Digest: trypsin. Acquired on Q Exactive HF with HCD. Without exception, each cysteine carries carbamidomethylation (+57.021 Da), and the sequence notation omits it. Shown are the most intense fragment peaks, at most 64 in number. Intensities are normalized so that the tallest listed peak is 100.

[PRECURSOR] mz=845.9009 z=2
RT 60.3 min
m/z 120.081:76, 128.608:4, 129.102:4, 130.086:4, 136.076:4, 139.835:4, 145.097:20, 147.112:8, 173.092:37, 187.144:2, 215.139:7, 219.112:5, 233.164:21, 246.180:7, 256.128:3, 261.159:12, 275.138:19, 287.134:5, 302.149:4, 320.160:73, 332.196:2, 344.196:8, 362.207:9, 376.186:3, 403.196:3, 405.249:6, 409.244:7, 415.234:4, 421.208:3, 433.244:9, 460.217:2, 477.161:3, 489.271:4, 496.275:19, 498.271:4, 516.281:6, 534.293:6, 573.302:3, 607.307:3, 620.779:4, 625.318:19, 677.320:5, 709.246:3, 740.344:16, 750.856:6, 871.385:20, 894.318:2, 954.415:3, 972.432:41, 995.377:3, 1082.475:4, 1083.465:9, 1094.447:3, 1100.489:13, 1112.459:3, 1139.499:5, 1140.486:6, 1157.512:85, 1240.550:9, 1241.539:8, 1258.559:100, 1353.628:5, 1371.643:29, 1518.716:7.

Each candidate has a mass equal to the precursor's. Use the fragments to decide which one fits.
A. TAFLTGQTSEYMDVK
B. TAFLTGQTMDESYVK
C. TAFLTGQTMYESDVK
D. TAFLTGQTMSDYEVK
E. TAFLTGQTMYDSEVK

TAFLTGQTMDESYVK, choice B.

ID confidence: 99%
Fragment matches: 147.112 y(1), 246.180 y(2), 409.244 y(3), 496.275 y(4), 625.318 y(5), 740.344 y(6), 871.385 y(7), 972.432 y(8), 1100.489 y(9), 1157.512 y(10), 1258.559 y(11), 1371.643 y(12), 1518.716 y(13), 173.092 b(2), 320.160 b(3), 433.244 b(4), 534.293 b(5), 129.102 y(1)-18, 130.086 y(1)-17, 607.307 y(5)-18, 954.415 y(8)-18, 1082.475 y(9)-18, 1083.465 y(9)-17, 1139.499 y(10)-18, 1140.486 y(10)-17, 1240.550 y(11)-18, 1241.539 y(11)-17, 620.779 y(11)-18^2+, 1353.628 y(12)-18, 677.320 y(12)-18^2+, 750.856 y(13)-18^2+, 302.149 b(3)-18, 415.234 b(4)-18, 516.281 b(5)-18, 573.302 b(6)-18, 145.097 a(2), 405.249 a(4), 187.144 internal LT-28, 215.139 internal LT, 219.112 internal AF, 233.164 internal FL-28, 261.159 internal FL, 287.134 internal TGQ, 332.196 internal AFL, 344.196 internal FLT-18, 362.207 internal FLT, 477.161 internal TMDE, 120.081 imm F, 136.076 imm Y